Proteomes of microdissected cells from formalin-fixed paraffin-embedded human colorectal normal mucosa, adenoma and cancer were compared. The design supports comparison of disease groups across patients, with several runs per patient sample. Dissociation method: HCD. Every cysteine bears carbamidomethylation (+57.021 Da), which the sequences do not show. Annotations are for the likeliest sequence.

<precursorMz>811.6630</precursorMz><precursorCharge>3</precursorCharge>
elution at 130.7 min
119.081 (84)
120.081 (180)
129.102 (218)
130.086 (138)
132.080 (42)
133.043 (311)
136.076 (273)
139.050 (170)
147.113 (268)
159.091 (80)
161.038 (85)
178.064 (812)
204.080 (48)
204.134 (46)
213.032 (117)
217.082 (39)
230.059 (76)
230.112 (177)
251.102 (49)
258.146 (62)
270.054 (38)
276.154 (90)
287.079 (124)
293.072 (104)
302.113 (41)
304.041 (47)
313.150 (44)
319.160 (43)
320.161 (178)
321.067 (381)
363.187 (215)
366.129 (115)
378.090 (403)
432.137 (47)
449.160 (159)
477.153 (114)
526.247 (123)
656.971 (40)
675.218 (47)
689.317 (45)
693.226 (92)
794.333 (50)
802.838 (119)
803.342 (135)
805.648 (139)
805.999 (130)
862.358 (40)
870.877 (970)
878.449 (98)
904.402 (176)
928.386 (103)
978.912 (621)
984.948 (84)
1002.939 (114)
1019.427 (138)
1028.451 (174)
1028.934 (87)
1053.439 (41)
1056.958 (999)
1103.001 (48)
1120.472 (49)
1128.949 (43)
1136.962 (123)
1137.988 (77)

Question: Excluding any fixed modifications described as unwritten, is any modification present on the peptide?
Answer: No modifications to list.

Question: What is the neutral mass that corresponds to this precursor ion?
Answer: Multiplying (m/z − 1.00728) by 3 gives a neutral mass of 2431.967 Da.

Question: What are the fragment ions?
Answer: 147.113 is y_1 | 276.154 is y_2 | 363.187 is y_3 | 526.247 is y_4 | 689.317 is y_5 | 803.342 is y_6 | 904.402 is y_7 | 1019.427 is y_8 | 1120.472 is y_9 | 870.877 is y_13(2+) | 928.386 is y_14(2+) | 978.912 is y_15(2+) | 1028.451 is y_16(2+) | 1056.958 is y_17(2+) | 1136.962 is y_18(2+) | 321.067 is b_2 | 378.090 is b_3 | 477.153 is b_4 | 693.226 is b_6 | 129.102 is y_1-H2O | 130.086 is y_1-NH3 | 258.146 is y_2-H2O | 862.358 is y_13-NH3(2+) | 675.218 is b_6-H2O | 133.043 is a_1 | 293.072 is a_2 | 449.160 is a_4 | 805.648 is prec-H2O(3+) | 805.999 is prec-NH3(3+) | 217.082 is internal-TD | 251.102 is internal-YS | 302.113 is internal-DW | 136.076 is immonium Y | 159.091 is immonium W

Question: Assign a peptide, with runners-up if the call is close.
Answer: {"CCGVTDYRDWTDTNYYSEK": 0.99}

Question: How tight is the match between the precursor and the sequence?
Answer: A theoretical m/z of 811.6635 puts the error at -0.6 ppm.

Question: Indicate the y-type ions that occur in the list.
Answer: y1, y2, y3, y4, y5, y6, y7, y8, y9, y13, y14, y15, y16, y17 and y18.

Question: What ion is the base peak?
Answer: m/z 1056.958 is due to y_17(2+), that is, the last 17 residues (GVTDYRDWTDTNYYSEK), charge 2+.

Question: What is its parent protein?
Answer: Tetraspanin-6 (TSPAN6, O43657), residues 153 to 171.